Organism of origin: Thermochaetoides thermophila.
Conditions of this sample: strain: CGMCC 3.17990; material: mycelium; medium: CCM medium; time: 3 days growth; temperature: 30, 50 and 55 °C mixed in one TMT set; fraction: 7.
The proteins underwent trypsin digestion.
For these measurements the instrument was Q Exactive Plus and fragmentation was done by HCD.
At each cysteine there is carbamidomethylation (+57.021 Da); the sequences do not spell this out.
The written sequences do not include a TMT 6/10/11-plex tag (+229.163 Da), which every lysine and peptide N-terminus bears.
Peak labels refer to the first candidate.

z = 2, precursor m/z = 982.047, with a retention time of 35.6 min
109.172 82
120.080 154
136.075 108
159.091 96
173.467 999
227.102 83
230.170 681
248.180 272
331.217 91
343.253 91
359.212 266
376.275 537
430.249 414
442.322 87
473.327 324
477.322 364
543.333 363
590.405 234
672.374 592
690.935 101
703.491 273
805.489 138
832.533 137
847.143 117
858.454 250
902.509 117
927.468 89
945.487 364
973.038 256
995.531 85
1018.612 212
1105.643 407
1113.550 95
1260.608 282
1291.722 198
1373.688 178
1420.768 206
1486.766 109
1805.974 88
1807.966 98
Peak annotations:
159.091 → imm(W)
230.170 → whole tag
331.217 → a1
359.212 → b1
376.275 → y1
430.249 → b2
477.322 → y2
543.333 → b3
590.405 → y3
672.374 → b4
703.491 → y4
832.533 → y5
858.454 → b5
927.468 → b6-H2O
945.487 → b6
973.038 → prec-H2O^2+
1018.612 → y6
1105.643 → y7
1113.550 → b7-H2O
1260.608 → b8
1291.722 → y8
1373.688 → b9
1420.768 → y9
1486.766 → b10
What it could be: {"EAIEWSWELLTK": "99%"}
PTMs: only the fixed ones; Chemical formula: C87[13C]8H145N17[15N]2O25; Theoretical neutral mass: 1962.0868 Da; Cleavages seen: 11 of 11; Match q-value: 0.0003; Protein: Alanine--tRNA ligase (ALA1, G0SF58); Location: 260-271; Order taken from the database: none